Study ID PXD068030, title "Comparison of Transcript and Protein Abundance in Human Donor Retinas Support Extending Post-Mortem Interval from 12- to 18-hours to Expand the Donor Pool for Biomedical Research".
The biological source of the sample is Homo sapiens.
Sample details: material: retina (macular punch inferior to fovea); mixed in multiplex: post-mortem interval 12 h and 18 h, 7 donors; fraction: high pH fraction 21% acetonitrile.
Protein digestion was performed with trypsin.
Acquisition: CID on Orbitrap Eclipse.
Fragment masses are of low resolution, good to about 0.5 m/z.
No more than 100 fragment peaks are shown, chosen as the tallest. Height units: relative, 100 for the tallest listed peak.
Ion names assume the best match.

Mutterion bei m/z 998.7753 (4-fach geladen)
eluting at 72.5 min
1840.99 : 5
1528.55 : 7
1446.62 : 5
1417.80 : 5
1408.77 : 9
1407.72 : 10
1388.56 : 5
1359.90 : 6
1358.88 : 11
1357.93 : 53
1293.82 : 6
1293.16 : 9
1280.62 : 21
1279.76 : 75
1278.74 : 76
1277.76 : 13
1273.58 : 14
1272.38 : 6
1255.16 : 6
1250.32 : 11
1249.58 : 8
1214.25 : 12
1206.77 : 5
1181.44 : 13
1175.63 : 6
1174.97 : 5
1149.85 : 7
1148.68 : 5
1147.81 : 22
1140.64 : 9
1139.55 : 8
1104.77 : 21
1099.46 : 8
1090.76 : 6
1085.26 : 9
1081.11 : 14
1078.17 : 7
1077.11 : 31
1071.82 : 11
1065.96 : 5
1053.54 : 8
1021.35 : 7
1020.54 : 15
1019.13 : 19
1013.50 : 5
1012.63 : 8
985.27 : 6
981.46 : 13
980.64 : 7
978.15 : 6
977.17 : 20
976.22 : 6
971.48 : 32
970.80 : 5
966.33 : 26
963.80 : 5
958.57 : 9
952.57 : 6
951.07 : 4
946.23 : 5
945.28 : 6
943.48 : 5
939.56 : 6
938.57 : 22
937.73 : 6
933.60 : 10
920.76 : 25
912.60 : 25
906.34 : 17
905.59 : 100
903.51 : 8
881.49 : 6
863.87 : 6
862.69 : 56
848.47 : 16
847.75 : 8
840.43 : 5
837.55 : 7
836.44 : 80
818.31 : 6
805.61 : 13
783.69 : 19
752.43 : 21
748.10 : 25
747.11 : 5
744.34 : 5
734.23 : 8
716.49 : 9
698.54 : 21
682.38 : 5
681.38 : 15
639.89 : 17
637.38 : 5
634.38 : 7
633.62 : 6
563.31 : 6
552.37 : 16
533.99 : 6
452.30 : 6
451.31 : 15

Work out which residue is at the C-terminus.
Lysine, i.e. K.

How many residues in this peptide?
It has 24 residues.

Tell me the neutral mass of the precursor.
3991.072 Da, calculated as (m/z − 1.00728) × 4.

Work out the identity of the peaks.
451.31 [y1]; 552.37 [y2]; 681.38 [y3]; 752.43 [y4]; 938.57 [y5]; 1053.54 [y6]; 1278.74 [y8]; 639.89 [y8++]; 1407.72 [y9]; 985.27 [y11++]; 1020.54 [y12++]; 1085.26 [y13++]; 1149.85 [y14++]; 1214.25 [y15++]; 937.73 [b3]; 533.99 [b4++]; 698.54 [b7++]; 748.10 [b8++]; 783.69 [b9++]; 912.60 [b11++]; 977.17 [b12++]; 1012.63 [b13++]; 1077.11 [b14++]; 1293.16 [b15++]; 862.69 [b15+++]; 1357.93 [b16++]; 905.59 [b16+++]; 1081.11 [b20+++]; 1104.77 [b21+++]; 1147.81 [b22+++]; 1140.64 [y14-H2O++]; 1181.44 [y7 or b23+++]; 452.30 [y1 13C]; 682.38 [y3 13C]; 939.56 [y5 13C]; 1279.76 [y8 13C]; 1408.77 [y9 13C]

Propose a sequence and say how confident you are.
{"(tmtpro)-AK(tmtpro)EEAEEVAEEEAEK(tmtpro)EPQDWAETK(tmtpro)": 0.99}

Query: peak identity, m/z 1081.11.
m/z 1081.11 represents b20+++, namely the first 20 residues (AKEEAEEVAEEEAEKEPQDW), charge 3+.

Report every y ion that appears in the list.
y1, y2, y3, y4, y5, y6, y8, y9, y11, y12, y13, y14 and y15.

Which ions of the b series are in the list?
b3, b4, b7, b8, b9, b11, b12, b13, b14, b15, b16, b20, b21 and b22.

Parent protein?
Cyclic nucleotide-gated channel beta-1 (CNGB1, Q14028), residues 421 to 444.